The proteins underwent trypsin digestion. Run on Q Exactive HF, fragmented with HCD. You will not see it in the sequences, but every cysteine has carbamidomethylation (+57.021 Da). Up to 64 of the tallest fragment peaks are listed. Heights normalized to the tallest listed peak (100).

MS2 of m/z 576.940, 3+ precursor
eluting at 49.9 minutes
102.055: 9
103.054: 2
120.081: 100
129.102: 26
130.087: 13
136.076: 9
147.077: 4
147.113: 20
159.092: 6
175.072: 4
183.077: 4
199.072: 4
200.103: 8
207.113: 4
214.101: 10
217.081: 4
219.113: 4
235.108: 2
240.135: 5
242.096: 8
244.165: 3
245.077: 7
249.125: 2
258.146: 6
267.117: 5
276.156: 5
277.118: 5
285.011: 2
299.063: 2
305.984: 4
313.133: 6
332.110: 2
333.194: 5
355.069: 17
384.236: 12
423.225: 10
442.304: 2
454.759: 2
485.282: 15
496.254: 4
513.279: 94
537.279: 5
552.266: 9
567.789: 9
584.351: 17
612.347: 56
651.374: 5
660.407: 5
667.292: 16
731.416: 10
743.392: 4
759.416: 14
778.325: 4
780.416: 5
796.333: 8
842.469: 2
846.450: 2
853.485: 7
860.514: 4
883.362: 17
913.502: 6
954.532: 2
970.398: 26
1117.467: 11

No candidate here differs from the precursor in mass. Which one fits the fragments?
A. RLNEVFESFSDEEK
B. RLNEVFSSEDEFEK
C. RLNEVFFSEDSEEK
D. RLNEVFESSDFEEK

Option B, RLNEVFSSEDEFEK. Totals of matched b and y ions: 8 for A, 14 for B, 8 for C and 10 for D.

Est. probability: 99%
Matched peaks: {"120.081": "Imm-F", "513.279": "b4", "612.347": "b5", "129.102": "y1-H2O", "970.398": "y8", "147.113": "y1", "883.362": "y7", "584.351": "a5", "667.292": "y5", "485.282": "a4", "759.416": "b6", "130.087": "y1-NH3", "384.236": "b3", "1117.467": "y9", "423.225": "y3", "731.416": "a6", "552.266": "y4", "102.055": "Imm-E", "796.333": "y6", "245.077": "int ED", "258.146": "y2-H2O", "277.118": "int EF", "276.156": "y2", "496.254": "b4-NH3", "207.113": "int FS-CO", "199.072": "int SE-H2O", "147.077": "int SS-CO", "217.081": "int SE", "778.325": "y6-H2O", "175.072": "int SS", "332.110": "int SED", "846.450": "b7", "249.125": "int EF-CO", "235.108": "int FS"}